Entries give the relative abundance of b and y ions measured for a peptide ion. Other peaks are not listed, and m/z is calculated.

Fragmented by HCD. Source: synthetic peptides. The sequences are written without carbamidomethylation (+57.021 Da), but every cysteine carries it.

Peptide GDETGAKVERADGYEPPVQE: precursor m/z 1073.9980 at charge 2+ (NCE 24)
276.119 5 y2
472.240 5 y4
531.205 2 b6
569.293 100 y5
659.299 1 b7
698.336 4 y6
758.368 3 b8
789.855 2 b15 2+
808.899 2 y14 2+
838.382 6 b16 2+
872.929 2 y16 2+
886.908 4 b17 2+
887.411 5 b9
918.420 8 y8
923.453 6 y17 2+
936.442 31 b18 2+
987.974 19 y18 2+
1000.471 37 b19 2+
1033.447 1 y9
1043.512 2 b10
1114.549 2 b11
1229.576 12 b12
1260.585 2 y11
1286.597 1 b13
1389.628 3 y12
1449.661 5 b14
1488.697 3 y13
1578.703 35 b15
1616.792 1 y14
1675.756 1 b16
1871.877 1 b18

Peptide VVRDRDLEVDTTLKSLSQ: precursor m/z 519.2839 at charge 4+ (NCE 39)
147.076 39 y1
199.144 3 b2
234.108 15 y2
313.690 3 b5 2+
347.193 1 y3
355.245 3 b3
371.204 33 b6 2+
427.746 5 b7 2+
434.225 2 y4
470.272 10 b4
492.267 46 b8 2+
541.801 13 b9 2+
546.301 1 y10 2+
562.320 11 y5
576.648 10 b15 3+
599.315 100 b10 2+
614.342 2 b16 3+
626.373 2 b5
649.839 14 b11 2+
675.404 7 y6
700.362 22 b12 2+
741.400 4 b6
756.904 16 b13 2+
776.451 1 y7
820.952 5 b14 2+
864.468 2 b15 2+
938.492 1 y16 2+
983.527 1 b8
1197.622 1 b10

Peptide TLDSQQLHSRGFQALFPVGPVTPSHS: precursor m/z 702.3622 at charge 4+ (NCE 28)
106.050 2 y1
215.139 12 b2
243.109 14 y2
330.141 13 y3
362.685 23 y7 2+
391.196 13 y8 2+
427.194 64 y4
489.256 28 y10 2+
523.930 7 b14 3+
528.241 37 y5
562.790 8 y11 2+
583.799 5 b10 2+
627.310 15 y6
724.362 29 y7
749.873 27 b13 2+
781.384 50 y8
785.392 98 b14 2+
786.399 33 b7
797.417 11 y22 3+
841.934 100 b15 2+
855.447 6 b24 3+
880.452 9 y9
902.465 13 y25 3+
915.468 93 b16 2+
923.458 9 b8
942.492 7 y18 2+
963.995 6 b17 2+
977.505 22 y10
1013.529 11 b18 2+
1042.040 10 b19 2+

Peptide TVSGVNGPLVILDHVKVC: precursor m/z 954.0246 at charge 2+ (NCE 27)
201.123 32 b2
278.117 13 y2
345.177 11 b4
406.212 32 y3
642.339 35 y5
732.406 19 y13 2+
757.366 37 y6
810.451 39 y15 2+
815.470 13 b16 2+
853.967 100 y16 2+
865.004 86 b17 2+
870.450 31 y7
924.515 12 b10
983.534 56 y8
1082.603 13 y9
1292.740 19 y11
1349.761 50 y12
1402.769 13 b14
1463.804 50 y13
1501.837 13 b15

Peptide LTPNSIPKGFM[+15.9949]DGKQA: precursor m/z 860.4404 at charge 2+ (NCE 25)
218.114 4 y2
346.208 1 y3
403.230 7 y4
513.267 3 b5
518.257 3 y5
547.769 2 y10 2+
626.351 7 b6
647.827 3 y12 2+
751.887 4 b14 2+
753.375 100 y14 2+
803.898 8 y15 2+
815.917 10 b15 2+
869.382 4 y8
1094.530 35 y10
1207.614 3 y11
1294.646 2 y12
1317.651 4 b12
1502.767 2 b14
1505.742 4 y14

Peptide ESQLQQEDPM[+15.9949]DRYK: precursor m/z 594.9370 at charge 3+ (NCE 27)
147.113 3 y1
217.082 6 b2
233.642 2 y3 2+
310.176 1 y2
345.140 8 b3
413.200 68 y6 2+
458.225 3 b4
466.277 7 y3
470.713 17 y7 2+
535.235 36 y8 2+
586.283 5 b5
599.264 90 y9 2+
663.293 100 y10 2+
714.342 1 b6
719.835 100 y11 2+
728.340 1 y5
783.865 26 y12 2+
825.392 30 y6
827.380 12 y13 2+
940.419 4 y7
958.411 2 b8
1069.462 4 y8
1197.521 2 y9

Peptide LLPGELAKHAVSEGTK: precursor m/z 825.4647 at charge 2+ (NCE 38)
147.113 100 y1
248.160 24 y2
305.182 49 y3
434.225 16 y4
521.257 57 y5
620.325 33 y6
691.362 48 y7
712.381 81 y14 2+
828.421 67 y8
956.516 36 y9
1027.553 40 y10
1423.754 23 y14

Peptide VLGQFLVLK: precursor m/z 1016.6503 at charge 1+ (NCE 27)
260.197 24 y2
359.265 12 y3
398.240 14 b4
472.349 29 y4
545.308 44 b5
619.418 29 y5
658.392 100 b6
757.461 94 b7
804.498 27 y7
870.545 46 b8

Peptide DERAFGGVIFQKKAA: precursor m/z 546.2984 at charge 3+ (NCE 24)
161.092 19 y2
245.077 2 b2
273.174 3 y5 2+
289.187 11 y3
346.708 41 y6 2+
367.167 7 b7 2+
401.178 3 b3
403.250 45 y7 2+
416.701 22 b8 2+
417.282 14 y4
473.243 11 b9 2+
481.295 3 y9 2+
545.341 24 y5
583.340 4 y11 2+
618.859 3 y12 2+
676.305 4 b6
692.409 76 y6
733.326 39 b7
738.902 35 b13 2+
805.493 18 y7
832.395 100 b8
945.479 30 b9
1092.547 4 b10
1220.606 4 b11

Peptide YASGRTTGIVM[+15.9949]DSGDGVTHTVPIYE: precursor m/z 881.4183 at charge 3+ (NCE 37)
148.060 43 y1
235.108 12 b2
311.124 100 y2
454.235 4 b9 2+
521.261 26 y4
535.262 5 b5
620.329 2 y5
737.358 8 b7
792.852 3 b16 2+
794.379 21 b8
842.386 3 b17 2+
907.463 48 b9
961.439 7 b19 2+
1003.972 4 y19 2+
1006.532 35 b10
1011.963 10 b20 2+
1061.497 5 b21 2+
1153.567 4 b11
1204.574 13 y23 2+
1268.594 6 b12
1527.674 6 b15
1784.812 5 b18

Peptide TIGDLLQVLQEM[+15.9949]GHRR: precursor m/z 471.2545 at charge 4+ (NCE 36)
175.119 87 y1
215.139 68 b2
336.672 7 y5 2+
387.187 70 b4
401.193 18 y6 2+
465.222 62 y7 2+
500.271 59 b5
521.764 100 y8 2+
571.298 85 y9 2+
594.321 11 y15 3+
613.356 8 b6
635.328 69 y10 2+
691.870 10 y11 2+
748.412 7 y12 2+

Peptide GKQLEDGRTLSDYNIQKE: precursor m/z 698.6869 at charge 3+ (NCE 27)
148.060 8 y1
186.124 100 b2
276.155 79 y2
314.182 39 b3
404.214 18 y3
427.266 17 b4
442.733 4 b8 2+
493.257 3 b9 2+
498.735 1 y8 2+
517.298 5 y4
549.799 10 b10 2+
556.309 7 b5
650.828 26 b12 2+
671.336 19 b6
683.852 1 y11 2+
712.362 52 y12 2+
732.360 12 b13 2+
769.876 20 y13 2+
789.381 56 b14 2+
794.404 13 y6
834.397 38 y14 2+
845.923 32 b15 2+
884.458 1 b8
890.939 68 y15 2+
909.431 3 y7
909.953 34 b16 2+
954.969 73 y16 2+
974.000 2 b17 2+
996.463 7 y8
1109.547 1 y9
1210.595 1 y10
1300.649 1 b12
1463.713 1 b13
1577.755 1 b14
1690.839 1 b15

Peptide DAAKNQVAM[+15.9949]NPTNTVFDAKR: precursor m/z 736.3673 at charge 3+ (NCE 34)
175.119 56 y1
187.071 43 b2
258.108 10 b3
303.214 8 y2
314.656 8 b6 2+
318.677 5 y5 2+
364.190 17 b7 2+
374.251 70 y3
386.203 9 b4
399.709 15 b8 2+
418.735 4 y7 2+
473.227 7 b9 2+
475.756 6 y8 2+
489.278 26 y4
500.246 18 b5
526.280 7 y9 2+
530.248 4 b10 2+
574.807 37 y10 2+
628.305 56 b6
629.298 12 b12 2+
631.828 5 y11 2+
636.346 96 y5
705.346 5 y12 2+
727.373 44 b7
735.415 60 y6
740.864 3 y13 2+
798.410 29 b8
836.462 62 y7
911.449 3 y16 2+
945.446 12 b9
950.505 100 y8
975.497 4 y17 2+
1051.553 44 y9
1059.489 27 b10
1148.606 72 y10
1262.649 22 y11